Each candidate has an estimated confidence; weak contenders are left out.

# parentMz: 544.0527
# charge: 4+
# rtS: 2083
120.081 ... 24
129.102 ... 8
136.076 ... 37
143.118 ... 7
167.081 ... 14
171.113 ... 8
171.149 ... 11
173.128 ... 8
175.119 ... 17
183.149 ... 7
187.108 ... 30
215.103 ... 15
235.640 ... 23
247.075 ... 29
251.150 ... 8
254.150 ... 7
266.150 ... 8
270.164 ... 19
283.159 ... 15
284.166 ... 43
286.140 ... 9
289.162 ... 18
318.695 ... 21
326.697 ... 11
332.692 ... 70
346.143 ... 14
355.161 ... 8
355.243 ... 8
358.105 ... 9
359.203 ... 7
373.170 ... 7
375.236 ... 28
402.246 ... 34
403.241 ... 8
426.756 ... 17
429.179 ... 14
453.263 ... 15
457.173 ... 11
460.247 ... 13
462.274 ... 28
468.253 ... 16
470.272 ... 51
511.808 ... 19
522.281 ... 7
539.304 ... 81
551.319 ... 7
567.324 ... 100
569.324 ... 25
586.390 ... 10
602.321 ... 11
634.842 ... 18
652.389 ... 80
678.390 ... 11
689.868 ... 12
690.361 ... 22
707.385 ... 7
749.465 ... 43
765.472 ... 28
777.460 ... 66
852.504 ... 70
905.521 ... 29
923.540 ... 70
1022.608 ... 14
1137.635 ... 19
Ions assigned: 175.119 = y1 +R; 289.162 = y2 +N; 402.246 = y3 +L; 539.304 = y4 +H; 652.389 = y5 +L; 326.697 = y5^2; 765.472 = y6 +I; 852.504 = y7 +S; 426.756 = y7^2; 923.540 = y8 +A; 462.274 = y8^2; 1022.608 = y9 +V; 511.808 = y9^2; 1137.635 = y10 +D; 569.324 = y10^2; 634.842 = y11^2 +M; 355.243 = b3 +VVR; 470.272 = b4 +D; 235.640 = b4^2; 567.324 = b5 +P; 284.166 = b5^2; 332.692 = b6^2 +P; 777.460 = b7 +L; 905.521 = b8 +Q; 453.263 = b8^2; 522.281 = y4-NH3; 689.868 = y12-H2O^2; 690.361 = y12-NH3^2; 171.149 = a2; 749.465 = a7; 143.118 = internal VA-CO; 171.113 = internal VA; 187.108 = internal DV-CO; 215.103 = internal DV; 247.075 = internal MD; 251.150 = internal LH; 286.140 = internal DVA; 346.143 = internal MDV; 373.170 = internal DVAS; 468.253 = internal VRDP
Possible peptides:
  VVRDPPLQMDVASILHLNR (99%)
Elemental formula: C95H161N29O27S | Calculated mass: 2172.1837 Da | Bond coverage: 16 of 18 | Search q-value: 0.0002 | Neutral mass: 2172.182 Da

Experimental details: The sample derives from Homo sapiens. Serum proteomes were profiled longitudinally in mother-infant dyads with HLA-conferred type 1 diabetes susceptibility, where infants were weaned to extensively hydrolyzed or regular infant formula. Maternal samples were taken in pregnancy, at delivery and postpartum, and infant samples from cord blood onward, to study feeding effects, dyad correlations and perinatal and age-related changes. Proteins were digested with trypsin. Precursors were fragmented using HCD; instrument: Q Exactive HF.